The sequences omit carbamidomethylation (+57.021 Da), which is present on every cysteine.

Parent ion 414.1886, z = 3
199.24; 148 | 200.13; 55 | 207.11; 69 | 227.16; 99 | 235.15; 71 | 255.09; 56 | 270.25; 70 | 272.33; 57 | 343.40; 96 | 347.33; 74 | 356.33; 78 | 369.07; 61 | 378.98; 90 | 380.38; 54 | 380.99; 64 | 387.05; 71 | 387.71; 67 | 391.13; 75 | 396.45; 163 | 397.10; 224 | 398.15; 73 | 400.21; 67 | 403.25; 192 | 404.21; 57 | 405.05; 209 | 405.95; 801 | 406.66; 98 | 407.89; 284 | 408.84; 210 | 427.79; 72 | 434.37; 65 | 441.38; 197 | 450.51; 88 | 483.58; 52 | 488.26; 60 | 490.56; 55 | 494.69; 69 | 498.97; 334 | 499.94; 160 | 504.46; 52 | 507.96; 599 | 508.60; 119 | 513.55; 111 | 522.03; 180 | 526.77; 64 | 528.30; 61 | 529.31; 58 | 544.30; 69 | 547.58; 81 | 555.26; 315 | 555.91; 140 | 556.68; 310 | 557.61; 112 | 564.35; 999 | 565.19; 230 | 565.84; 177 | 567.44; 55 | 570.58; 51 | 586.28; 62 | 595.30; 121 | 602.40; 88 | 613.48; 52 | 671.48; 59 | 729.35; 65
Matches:
1. QQIDAYMDEK (more likely than not, 65%)
Assigned peaks: y(5) 2+ = 343.40, y(6) 2+ = 378.98, y(3) = 391.13, y(4) = 522.03, b(9) 2+ or y(9)-H2O 2+ = 547.58, y(9) 2+ = 556.68

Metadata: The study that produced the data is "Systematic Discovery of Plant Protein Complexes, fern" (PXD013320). The sample originates from Ceratopteris richardii. The digestion used trypsin. Note that the instrument was Orbitrap Fusion. MS2 resolution: low (0.5 m/z tolerance).